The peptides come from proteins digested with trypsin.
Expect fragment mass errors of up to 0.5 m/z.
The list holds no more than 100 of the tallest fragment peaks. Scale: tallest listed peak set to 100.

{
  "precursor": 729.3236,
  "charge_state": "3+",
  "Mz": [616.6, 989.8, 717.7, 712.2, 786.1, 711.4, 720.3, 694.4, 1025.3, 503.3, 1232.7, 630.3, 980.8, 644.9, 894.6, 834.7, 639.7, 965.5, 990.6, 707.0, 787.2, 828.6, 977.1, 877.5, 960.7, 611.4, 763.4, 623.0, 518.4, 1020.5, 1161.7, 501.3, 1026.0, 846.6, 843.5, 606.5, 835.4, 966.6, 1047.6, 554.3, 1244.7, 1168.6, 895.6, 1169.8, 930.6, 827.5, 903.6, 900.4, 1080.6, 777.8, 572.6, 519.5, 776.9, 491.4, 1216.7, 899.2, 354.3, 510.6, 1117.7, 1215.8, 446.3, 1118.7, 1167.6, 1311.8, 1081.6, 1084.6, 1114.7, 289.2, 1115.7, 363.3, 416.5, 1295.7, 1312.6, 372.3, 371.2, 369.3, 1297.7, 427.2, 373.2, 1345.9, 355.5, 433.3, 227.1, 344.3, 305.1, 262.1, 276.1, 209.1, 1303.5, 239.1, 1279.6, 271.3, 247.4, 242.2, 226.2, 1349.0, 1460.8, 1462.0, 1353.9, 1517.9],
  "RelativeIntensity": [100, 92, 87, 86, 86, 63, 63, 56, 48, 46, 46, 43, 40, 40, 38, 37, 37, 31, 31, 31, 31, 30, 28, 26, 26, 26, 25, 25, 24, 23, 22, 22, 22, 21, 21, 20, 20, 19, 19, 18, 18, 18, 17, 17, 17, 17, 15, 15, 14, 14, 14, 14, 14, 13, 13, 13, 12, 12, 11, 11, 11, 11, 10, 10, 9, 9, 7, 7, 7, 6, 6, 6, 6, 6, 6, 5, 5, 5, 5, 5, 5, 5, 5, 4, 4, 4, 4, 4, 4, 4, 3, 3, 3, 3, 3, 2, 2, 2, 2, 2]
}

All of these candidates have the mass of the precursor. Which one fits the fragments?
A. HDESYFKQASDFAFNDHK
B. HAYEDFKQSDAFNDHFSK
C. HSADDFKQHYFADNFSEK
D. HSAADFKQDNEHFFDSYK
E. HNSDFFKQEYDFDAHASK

Candidate B, HAYEDFKQSDAFNDHFSK.

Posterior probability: 99%
Identified fragments: b_2 (209.1), a_3 (344.3), b_3-H2O (354.3), y_3-H2O (363.3), b_3 (372.3), b_7^2 (446.3), b_4 (501.3), b_8^2 (510.6), y_4 (518.4), b_10^2 (611.4), b_5 (616.6), b_12-H2O^2 (711.4), b_12^2 (720.3), b_6 (763.4), b_13^2 or y_13-NH3^2 (777.8), y_13^2 (786.1), b_14^2 or y_14-H2O^2 (834.7), y_14^2 (843.5), y_7-NH3 (877.5), y_7 (894.6), y_7+i (895.6), y_15-H2O^2 (899.2), b_15^2 (903.6), y_8 (965.5), y_8+i (966.6), b_16^2 (977.1), y_16^2 (989.8), b_17^2 (1020.5), y_17^2 (1025.3), y_9 (1080.6), y_9+i (1081.6), y_10 (1167.6), y_11 (1295.7)